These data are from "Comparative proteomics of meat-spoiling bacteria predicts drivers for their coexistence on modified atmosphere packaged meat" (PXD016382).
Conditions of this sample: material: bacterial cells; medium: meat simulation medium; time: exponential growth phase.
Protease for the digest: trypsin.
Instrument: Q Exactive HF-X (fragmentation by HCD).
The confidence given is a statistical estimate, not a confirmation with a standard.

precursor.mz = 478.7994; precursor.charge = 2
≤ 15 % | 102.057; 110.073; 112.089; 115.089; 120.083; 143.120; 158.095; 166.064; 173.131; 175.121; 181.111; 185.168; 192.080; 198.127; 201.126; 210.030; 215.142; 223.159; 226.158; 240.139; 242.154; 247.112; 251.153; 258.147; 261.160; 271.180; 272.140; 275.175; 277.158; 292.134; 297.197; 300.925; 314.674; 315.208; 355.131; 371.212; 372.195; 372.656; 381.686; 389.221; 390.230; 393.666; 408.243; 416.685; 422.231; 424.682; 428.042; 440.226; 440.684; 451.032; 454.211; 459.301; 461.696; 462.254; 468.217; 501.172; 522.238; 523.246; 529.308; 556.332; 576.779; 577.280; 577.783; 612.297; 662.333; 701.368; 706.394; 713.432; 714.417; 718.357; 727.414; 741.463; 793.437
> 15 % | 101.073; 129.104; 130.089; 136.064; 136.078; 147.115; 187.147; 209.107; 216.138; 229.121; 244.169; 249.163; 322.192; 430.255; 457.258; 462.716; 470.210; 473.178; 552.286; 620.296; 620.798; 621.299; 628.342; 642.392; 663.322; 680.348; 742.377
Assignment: SKVIAVDPK, 0.90
Modifications: none
Molecular formula: C43H77N11O13
Matched intensity: 19%
Precursor neutral mass: 955.584 Da
Order taken from the database: S1-K2, A5-D7
Peak labels:
y1: 147.115
y2: 244.169
y5: 529.308
y6: 642.392
y7: 741.463
b2: 216.138
b3: 315.208
b7: 713.432
y1-H2O: 129.104
y1-NH3: 130.089
y2-H2O: 226.158
b2-H2O: 198.127
b3-H2O: 297.197